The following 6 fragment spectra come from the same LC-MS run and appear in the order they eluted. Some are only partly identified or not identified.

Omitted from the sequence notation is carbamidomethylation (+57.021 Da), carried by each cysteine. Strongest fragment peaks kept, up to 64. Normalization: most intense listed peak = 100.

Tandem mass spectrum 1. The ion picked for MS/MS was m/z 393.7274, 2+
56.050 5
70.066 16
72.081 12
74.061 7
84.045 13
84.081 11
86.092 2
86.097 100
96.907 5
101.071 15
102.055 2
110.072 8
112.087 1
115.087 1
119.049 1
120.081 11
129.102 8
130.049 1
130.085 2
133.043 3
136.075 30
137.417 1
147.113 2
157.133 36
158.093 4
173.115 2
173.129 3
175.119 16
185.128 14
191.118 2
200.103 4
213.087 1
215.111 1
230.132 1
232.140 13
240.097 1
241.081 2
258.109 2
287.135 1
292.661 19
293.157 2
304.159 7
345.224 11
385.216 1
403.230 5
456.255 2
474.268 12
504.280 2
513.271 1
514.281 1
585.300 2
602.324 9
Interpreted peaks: 175.119 y1 +R, 232.140 y2 +G, 345.224 y3 +L, 474.268 y4 +E, 602.324 y5 +Q, 185.128 b2 +LA, 158.093 y1-NH3, 215.111 y2-NH3, 456.255 y4-H2O, 585.300 y5-NH3, 292.661 y5-H2O^2+, 157.133 a2, 385.216 p-NH3^2+, 200.103 int(AQ), 240.097 int(QE-H2O), 258.109 int(QE), 84.045 imm E-H2O, 86.097 imm L/I, 101.071 imm Q, 102.055 imm E, 112.087 imm R-NH3
Top candidate: LAQELGR (good)
PTMs: none; Theoretical neutral mass: 785.4396 Da; Share of listed intensity explained: 64%; Backbone bonds with an ion: 5 of 6; Precursor neutral mass: 785.440 Da

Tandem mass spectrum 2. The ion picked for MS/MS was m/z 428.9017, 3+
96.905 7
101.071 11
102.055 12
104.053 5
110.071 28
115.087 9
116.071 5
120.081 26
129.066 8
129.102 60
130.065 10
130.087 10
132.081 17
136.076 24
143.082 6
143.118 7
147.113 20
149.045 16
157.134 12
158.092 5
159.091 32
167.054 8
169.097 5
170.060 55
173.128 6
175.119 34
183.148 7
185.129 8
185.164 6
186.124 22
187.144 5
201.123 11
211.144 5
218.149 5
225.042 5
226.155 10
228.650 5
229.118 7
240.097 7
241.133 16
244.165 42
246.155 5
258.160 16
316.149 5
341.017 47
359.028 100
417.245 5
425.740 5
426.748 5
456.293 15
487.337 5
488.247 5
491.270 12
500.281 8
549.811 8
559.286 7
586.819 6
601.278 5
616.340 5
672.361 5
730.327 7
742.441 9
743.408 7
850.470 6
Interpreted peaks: no ion series assigned
Top candidate: none found
Precursor neutral mass: 1283.683 Da

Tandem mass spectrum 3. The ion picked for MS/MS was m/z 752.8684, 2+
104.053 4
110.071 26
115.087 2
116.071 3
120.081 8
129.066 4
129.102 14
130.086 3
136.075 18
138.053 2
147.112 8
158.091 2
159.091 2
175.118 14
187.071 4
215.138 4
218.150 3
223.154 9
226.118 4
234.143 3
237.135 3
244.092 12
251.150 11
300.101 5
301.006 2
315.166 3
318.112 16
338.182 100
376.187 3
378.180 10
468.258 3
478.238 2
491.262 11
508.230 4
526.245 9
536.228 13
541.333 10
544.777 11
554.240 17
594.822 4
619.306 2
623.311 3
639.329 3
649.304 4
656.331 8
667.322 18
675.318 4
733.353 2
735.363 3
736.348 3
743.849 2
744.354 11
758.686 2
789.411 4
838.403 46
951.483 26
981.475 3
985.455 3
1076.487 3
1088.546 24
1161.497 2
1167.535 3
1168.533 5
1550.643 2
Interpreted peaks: 175.118 y1 +R, 338.182 y2 +Y, 623.311 y5 +VAD, 376.187 y6^2+ +Q, 838.403 y7 +S, 951.483 y8 +I, 1088.546 y9 +H, 544.777 y9^2+, 187.071 b2 +EG, 318.112 b3 +M, 554.240 b5 +VH, 667.322 b6 +I, 981.475 b9 +SQV, 1167.535 b11 +AD, 158.091 y1-NH3, 733.353 y6-H2O, 300.101 b3-H2O, 536.228 b5-H2O, 649.304 b6-H2O, 736.348 b7-H2O, 526.245 a5, 639.329 a6, 743.849 p-H2O^2+, 744.354 p-NH3^2+, 223.154 int(HI-CO), 237.135 int(VH), 251.150 int(HI), 315.166 int(SQV), 104.053 imm M, 110.071 imm H, 136.075 imm Y
Top candidate: EGMVHISQVADYR (good)
PTMs: none; Theoretical neutral mass: 1503.7140 Da; Share of listed intensity explained: 72%; Backbone bonds with an ion: 10 of 12; Precursor neutral mass: 1503.722 Da

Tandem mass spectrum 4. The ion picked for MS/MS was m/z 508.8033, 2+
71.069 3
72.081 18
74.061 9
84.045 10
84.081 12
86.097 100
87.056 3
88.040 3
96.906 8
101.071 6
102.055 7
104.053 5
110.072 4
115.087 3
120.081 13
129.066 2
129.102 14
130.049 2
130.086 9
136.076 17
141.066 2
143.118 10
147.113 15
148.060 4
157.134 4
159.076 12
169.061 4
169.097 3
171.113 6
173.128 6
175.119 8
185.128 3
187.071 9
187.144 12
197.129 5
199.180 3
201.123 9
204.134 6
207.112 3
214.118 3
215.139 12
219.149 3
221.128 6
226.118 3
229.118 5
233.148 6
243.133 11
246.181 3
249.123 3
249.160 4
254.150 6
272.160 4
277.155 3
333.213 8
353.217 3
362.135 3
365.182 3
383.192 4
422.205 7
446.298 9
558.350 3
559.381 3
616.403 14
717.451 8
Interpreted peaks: 147.113 y1 +K, 246.181 y2 +V, 333.213 y3 +S, 446.298 y4 +I, 559.381 y5 +I, 616.403 y6 +G, 717.451 y7 +T, 187.071 b2 +EG, 129.102 y1-H2O, 130.086 y1-NH3, 169.061 b2-H2O, 383.192 b4-H2O, 102.055 a1, 159.076 a2, 272.160 a3, 143.118 int(GL-CO), 171.113 int(GL), 173.128 int(IS-CO), 187.144 int(LT-CO), 197.129 int(LT-H2O), 201.123 int(IS), 215.139 int(LT), 72.081 imm V, 74.061 imm T, 84.045 imm E-H2O, 84.081 imm K-NH3, 86.097 imm L/I
Top candidate: EGLTGIISVK (firm)
PTMs: none; Theoretical neutral mass: 1015.5914 Da; Share of listed intensity explained: 65%; Backbone bonds with an ion: 8 of 9; Precursor neutral mass: 1015.592 Da

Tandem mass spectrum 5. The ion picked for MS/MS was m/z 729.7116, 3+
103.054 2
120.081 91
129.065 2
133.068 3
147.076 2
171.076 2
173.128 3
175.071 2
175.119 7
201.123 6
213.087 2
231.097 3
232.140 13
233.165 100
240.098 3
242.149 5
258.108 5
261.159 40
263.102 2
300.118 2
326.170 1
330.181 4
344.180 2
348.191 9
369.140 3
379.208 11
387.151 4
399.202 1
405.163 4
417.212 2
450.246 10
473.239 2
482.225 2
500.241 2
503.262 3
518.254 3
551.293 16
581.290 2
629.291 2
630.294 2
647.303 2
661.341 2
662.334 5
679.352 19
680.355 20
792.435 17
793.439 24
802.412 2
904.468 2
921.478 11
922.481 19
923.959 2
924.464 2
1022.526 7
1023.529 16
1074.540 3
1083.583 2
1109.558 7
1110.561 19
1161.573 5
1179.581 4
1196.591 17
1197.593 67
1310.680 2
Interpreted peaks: 175.119 y1 +R, 1083.583 y9, 802.412 y14^2+, 923.959 y17^2+ +GAD, 129.065 b2 +AG, 242.149 b3 +I, 1161.573 b13, 581.290 b13^2+, 924.464 y17^2+ isotope
Top candidate: AGIVGADGPTHQGLYDIAYLR (good)
PTMs: none; Theoretical neutral mass: 2186.1120 Da; Share of listed intensity explained: 4%; Backbone bonds with an ion: 7 of 20; Precursor neutral mass: 2186.113 Da
Another precursor seems to contribute: FLSSTEIQTAFGR (2+), giving 232.140 y2, 261.159 b2, 348.191 b3, 379.208 y3, 450.246 y4, 551.293 y5, 679.352 y6, 792.435 y7, 921.478 y8, 1022.526 y9, 1109.558 y10, 1196.591 y11

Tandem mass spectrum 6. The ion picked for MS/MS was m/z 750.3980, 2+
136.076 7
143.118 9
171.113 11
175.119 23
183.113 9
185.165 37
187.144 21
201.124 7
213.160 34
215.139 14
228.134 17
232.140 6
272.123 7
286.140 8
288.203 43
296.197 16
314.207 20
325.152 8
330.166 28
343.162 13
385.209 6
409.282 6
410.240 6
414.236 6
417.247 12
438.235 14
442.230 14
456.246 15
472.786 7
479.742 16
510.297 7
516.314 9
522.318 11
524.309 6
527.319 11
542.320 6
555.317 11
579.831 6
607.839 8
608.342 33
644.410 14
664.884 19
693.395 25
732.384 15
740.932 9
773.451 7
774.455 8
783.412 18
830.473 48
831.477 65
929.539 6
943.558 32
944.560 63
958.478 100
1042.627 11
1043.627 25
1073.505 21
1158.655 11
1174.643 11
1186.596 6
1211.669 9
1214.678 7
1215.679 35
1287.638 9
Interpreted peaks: 175.119 y1 +R, 232.140 y2 +G, 732.384 y7, 958.478 y9 +PE, 479.742 y9^2+, 1073.505 y10 +D, 1186.596 y11 +L, 1287.638 y12 +T, 213.160 b2 +LV, 314.207 b3 +T, 542.320 b5 +LD, 296.197 b3-H2O, 409.282 b4-H2O, 524.309 b5-H2O, 185.165 a2, 330.166 int(TLD)
Top candidate: LVTLDPEGALCVGR (firm)
PTMs: only the fixed ones; Theoretical neutral mass: 1498.7814 Da; Share of listed intensity explained: 31%; Backbone bonds with an ion: 7 of 13; Precursor neutral mass: 1498.781 Da

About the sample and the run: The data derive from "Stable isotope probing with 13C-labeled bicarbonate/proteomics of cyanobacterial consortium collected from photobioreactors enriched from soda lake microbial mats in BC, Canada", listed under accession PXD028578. Stable isotope probing with 13C-bicarbonate combined with metaproteomics was used to follow carbon transfer from the cyanobacterium Candidatus Phormidium alkaliphilum to heterotrophic members of an alkaliphilic soda-lake consortium. Cultures from a stirred photobioreactor received 2% 13C bicarbonate under a 16:8 h light:dark cycle. Samples were taken initially and at the end of each day and night over two days. Conditions of this sample: organism: cyanobacterial consortium (Candidatus Phormidium alkaliphilum with heterotrophic bacteria); material: cell pellet; treatment: 13C-bicarbonate (2% 13C); setting: stirred photobioreactor, 16:8 h light:dark. Digestion enzyme: trypsin. Instrument = Q Exactive; fragmentation = HCD.